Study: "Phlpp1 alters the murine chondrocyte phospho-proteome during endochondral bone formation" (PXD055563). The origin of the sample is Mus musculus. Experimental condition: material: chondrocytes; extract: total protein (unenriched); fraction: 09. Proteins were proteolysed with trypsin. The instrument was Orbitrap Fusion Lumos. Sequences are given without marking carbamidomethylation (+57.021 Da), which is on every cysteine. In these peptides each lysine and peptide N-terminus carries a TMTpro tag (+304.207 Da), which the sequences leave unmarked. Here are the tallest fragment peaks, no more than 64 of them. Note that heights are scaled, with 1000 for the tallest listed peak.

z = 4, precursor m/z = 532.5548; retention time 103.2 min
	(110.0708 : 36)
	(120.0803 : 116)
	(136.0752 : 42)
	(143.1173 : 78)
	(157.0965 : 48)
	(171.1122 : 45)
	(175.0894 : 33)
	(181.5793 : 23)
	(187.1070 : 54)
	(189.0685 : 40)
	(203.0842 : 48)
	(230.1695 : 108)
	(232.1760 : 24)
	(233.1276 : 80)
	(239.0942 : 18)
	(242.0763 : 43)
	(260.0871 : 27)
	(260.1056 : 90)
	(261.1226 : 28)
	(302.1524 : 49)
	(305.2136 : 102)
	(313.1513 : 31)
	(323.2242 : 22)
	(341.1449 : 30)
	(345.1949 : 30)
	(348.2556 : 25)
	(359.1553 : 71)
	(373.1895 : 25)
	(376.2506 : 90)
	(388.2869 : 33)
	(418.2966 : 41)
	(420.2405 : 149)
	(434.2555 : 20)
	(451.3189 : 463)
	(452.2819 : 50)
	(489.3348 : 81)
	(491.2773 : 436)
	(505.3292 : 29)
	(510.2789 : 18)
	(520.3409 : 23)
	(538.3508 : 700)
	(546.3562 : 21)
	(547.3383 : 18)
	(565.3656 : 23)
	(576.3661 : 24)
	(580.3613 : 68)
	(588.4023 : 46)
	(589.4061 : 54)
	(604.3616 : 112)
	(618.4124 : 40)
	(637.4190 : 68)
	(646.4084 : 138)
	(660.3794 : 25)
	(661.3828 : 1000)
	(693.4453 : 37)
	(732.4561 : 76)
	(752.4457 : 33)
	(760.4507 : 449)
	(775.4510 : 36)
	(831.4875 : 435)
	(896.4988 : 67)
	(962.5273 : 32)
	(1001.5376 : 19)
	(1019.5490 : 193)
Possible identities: {"ADIGVAMGIVGSDVSK": 0.99}
Formula: C80[13C]14H161N19[15N]4O29S
Calculated monoisotopic mass: 2126.1902 Da
Mass error: -0.1 ppm
Explained intensity: 79%
Bonds covered: 14 of 15
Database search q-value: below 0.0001
From protein: Sodium/potassium-transporting ATPase subunit alpha-1 (Atp1a1, Q8VDN2)
Residues: 728-743
Species: Mus musculus
Stretches of unproven order: I9-V10
What each peak is: [(661.3828, "b4"), (538.3508, "y2"), (451.3189, "y1"), (760.4507, "b5"), (491.2773, "b2"), (831.4875, "b6"), (1019.5490, "b8"), (420.2405, "y5²⁺"), (604.3616, "b3"), (305.2136, "cleaved tag"), (260.1056, "internal AMG"), (376.2506, "b1"), (143.1173, "internal IG-CO"), (732.4561, "a5"), (359.1553, "internal VGSD"), (637.4190, "y3"), (896.4988, "y6"), (187.1070, "internal VS"), (302.1524, "internal VAM"), (157.0965, "internal GV"), (203.0842, "internal AM"), (171.1122, "internal IG"), (242.0763, "internal GSD-H2O"), (189.0685, "internal MG"), (175.0894, "internal AM-CO"), (752.4457, "y4"), (962.5273, "b7"), (260.0871, "internal GSD"), (348.2556, "a1"), (373.1895, "internal AMGI"), (576.3661, "a3"), (520.3409, "y2-H2O"), (1001.5376, "b8-H2O")]